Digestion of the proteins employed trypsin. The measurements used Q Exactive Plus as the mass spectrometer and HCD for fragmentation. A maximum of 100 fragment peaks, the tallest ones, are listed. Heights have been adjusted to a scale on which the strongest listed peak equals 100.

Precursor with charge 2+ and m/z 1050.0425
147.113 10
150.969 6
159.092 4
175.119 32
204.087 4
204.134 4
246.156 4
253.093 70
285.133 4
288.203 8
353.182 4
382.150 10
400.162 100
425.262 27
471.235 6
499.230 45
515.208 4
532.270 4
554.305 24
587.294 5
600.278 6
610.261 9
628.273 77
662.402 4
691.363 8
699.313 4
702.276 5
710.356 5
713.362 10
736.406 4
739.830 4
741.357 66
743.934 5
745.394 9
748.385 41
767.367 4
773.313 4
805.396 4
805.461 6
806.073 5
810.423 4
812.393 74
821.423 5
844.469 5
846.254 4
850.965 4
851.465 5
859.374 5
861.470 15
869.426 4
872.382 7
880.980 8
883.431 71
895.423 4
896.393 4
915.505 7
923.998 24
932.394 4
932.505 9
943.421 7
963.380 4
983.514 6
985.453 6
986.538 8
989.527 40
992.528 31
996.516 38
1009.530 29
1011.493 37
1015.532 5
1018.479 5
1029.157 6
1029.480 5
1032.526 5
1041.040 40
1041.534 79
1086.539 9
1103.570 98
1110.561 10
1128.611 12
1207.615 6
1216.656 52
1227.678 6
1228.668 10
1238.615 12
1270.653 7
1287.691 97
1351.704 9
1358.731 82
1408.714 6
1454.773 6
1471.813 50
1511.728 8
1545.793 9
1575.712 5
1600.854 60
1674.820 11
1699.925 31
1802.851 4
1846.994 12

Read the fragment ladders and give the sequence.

Charge 2+ and m/z 1050.0425 put the neutral mass of the precursor at 2098.070 Da.

y fragments, read from the C-terminus, starting with one water and one proton (19.018):
y1 175.119: +156.101 = R
y2 288.203: +113.084 = L/I
y3 425.262: +137.059 = H
y4 554.305: +129.043 = E
y5 691.363: +137.058 = H
y6 748.385: +57.022 = G
y7 861.470: +113.085 = L/I
y8 932.505: +71.035 = A
y9 989.527: +57.022 = G
y10 1103.570: +114.043 = N
y11 1216.656: +113.086 = L/I
y12 1287.691: +71.035 = A
y13 1358.731: +71.040 = A
y14 1471.813: +113.082 = L/I
y15 1600.854: +129.041 = E
y16 1699.925: +99.071 = V
y17 1846.994: +147.069 = F
The last y ion falls 252.08 short of MH+, which corresponds to a gap, perhaps D + H

b series from the N-terminal end, starting value H+ (1.007):
b2 253.093: +252.086 = a gap, perhaps D + H
b3 400.162: +147.069 = F
b4 499.230: +99.068 = V
b5 628.273: +129.043 = E
b6 741.357: +113.084 = L/I
b7 812.393: +71.036 = A
b8 883.431: +71.038 = A
b9 996.516: +113.085 = L/I
b10 1110.561: +114.045 = N
b ion 1238.615: +128.054 = a gap, perhaps Q, or A + G
b ion 1351.704: +113.089 = L/I
b ion 1408.714: +57.010 = G
b ion 1674.820: +266.106 = a gap, perhaps E + H
Mass difference, last b ion to MH+ minus H2O: 406.25 = a gap, left open

That gives [252.086 Da]FVELAALNGALGHEHLR; these steps do not settle the rest. L = Leu or Ile.

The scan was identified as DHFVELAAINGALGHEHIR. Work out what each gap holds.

252.086 Da is DH, whose residues add up to 252.086.
The whole peptide comes to 2098.071 Da, against 2098.070 measured.

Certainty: 0.99
Peak assignments:
y1	175.12
b2	253.09
internal HF	285.13
y2	288.20
b3-H2O	382.15
b3	400.16
y3	425.26
a4	471.24
b4	499.23
y4	554.31
a5	600.28
b5-H2O	610.26
b5	628.27
y5	691.36
a6	713.36
y14 2+	736.41
b6	741.36
y6	748.39
b7	812.39
y7	861.47
b8	883.43
y17 2+	924.00
y8	932.51
y9	989.53
y18 2+	992.53
b9	996.52
precursor-H2O 2+	1041.04
precursor-NH3 2+	1041.53
y10-NH3	1086.54
y10	1103.57
b10	1110.56
y11	1216.66
b12	1238.62
y12	1287.69
b13	1351.70
y13	1358.73
b14	1408.71
y14	1471.81
b15	1545.79
y15	1600.85
b16	1674.82
y16	1699.93
y17	1846.99